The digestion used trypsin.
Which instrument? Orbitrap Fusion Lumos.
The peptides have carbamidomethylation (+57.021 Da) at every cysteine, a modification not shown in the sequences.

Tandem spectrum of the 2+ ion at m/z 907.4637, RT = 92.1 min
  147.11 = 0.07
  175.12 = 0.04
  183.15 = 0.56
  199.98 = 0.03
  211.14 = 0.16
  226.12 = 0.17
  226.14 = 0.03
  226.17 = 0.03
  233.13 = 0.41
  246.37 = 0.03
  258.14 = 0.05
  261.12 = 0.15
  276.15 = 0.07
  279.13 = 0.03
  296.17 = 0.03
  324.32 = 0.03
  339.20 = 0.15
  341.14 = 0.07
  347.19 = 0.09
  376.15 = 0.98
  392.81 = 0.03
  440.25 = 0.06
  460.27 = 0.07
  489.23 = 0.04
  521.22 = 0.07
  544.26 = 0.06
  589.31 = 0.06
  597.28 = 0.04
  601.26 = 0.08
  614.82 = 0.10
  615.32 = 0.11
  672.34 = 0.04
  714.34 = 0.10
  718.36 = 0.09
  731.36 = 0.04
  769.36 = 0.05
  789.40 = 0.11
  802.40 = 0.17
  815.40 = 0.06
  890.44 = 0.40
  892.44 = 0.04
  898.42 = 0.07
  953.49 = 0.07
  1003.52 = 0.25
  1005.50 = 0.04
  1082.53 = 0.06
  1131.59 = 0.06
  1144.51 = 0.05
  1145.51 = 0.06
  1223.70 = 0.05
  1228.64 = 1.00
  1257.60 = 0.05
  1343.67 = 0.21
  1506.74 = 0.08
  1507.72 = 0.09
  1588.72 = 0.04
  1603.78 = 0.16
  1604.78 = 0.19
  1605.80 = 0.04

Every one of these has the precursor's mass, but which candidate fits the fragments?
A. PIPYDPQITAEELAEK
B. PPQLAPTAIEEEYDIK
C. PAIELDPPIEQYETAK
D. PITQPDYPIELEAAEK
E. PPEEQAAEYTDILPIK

PIPYDPQITAEELAEK (A).

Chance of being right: 0.98
Annotation:
y(1): 147.11
a(2): 183.15
b(2): 211.14
PQ internal: 226.12
PY-CO internal: 233.13
y(2)-H2O: 258.14
PY internal: 261.12
y(2): 276.15
PQI internal: 339.20
DPQ internal: 341.14
y(3): 347.19
PYD internal: 376.15
PQIT internal: 440.25
y(4): 460.27
IPYD internal: 489.23
y(5): 589.31
PYDPQ internal: 601.26
y(11)(2+): 614.82
y(11)(2+) M+1: 615.32
y(12)(2+): 672.34
PYDPQI internal: 714.34
y(6): 718.36
y(7): 789.40
y(14)(2+): 802.40
y(8): 890.44
y(9): 1003.52
y(10): 1131.59
y(11): 1228.64
y(12): 1343.67
y(13): 1506.74
y(14): 1603.78
y(14) M+1: 1604.78